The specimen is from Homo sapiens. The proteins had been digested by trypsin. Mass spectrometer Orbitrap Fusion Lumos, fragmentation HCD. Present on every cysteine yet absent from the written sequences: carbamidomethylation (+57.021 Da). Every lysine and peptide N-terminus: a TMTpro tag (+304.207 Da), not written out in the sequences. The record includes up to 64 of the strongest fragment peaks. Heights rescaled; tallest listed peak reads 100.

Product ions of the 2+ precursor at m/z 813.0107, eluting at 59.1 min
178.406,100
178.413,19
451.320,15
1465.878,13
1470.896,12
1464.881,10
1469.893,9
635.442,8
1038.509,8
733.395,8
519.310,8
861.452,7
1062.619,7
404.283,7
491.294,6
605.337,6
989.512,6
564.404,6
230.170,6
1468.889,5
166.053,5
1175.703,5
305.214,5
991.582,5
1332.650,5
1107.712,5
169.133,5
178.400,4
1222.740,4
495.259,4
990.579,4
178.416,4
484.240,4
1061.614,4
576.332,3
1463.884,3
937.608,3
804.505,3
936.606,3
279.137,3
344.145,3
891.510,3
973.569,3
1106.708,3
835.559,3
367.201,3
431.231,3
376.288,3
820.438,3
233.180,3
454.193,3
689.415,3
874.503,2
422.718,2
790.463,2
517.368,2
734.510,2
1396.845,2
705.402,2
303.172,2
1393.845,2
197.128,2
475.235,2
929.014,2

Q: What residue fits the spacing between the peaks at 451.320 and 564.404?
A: Here the gap is 113.084, a match for leucine or isoleucine (L/I) with its residue mass of 113.084.

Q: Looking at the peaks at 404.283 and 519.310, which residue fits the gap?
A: Observed difference: 115.027. Matching residue: asparagine (N) with deamidation. Residue mass: 115.027.

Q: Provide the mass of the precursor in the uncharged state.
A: A neutral mass of 1624.007 Da follows from (m/z − 1.00728) × 2.

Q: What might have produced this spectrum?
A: VN[+0.9840]GLTTVALK, probability 0.99

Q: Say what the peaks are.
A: whole tag 305.21 | a1+ 376.29 | b1+ 404.28 | y1+ 451.32 | b2+ 519.31 | y2+ 564.40 | b3+ 576.33 | y3+ 635.44 | b4+ 689.42 | y4+ 734.51 | b5+ 790.46 | prec-NH3++ 804.51 | y5+ 835.56 | b6+ 891.51 | y6+ 936.61 | y6+ M+1 937.61 | b7+ 990.58 | b7+ M+1 991.58 | b8+ 1061.61 | y8+ 1106.71

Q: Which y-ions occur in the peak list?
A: y1, y2, y3, y4, y5, y6 and y8.

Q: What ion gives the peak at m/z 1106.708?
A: m/z 1106.708, ion y8+, the last 8 residues (GLTTVALK), charge 1+.

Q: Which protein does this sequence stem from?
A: Transcriptional repressor p66-alpha (GATAD2A, Q86YP4), residues 117 to 126.

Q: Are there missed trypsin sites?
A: None present.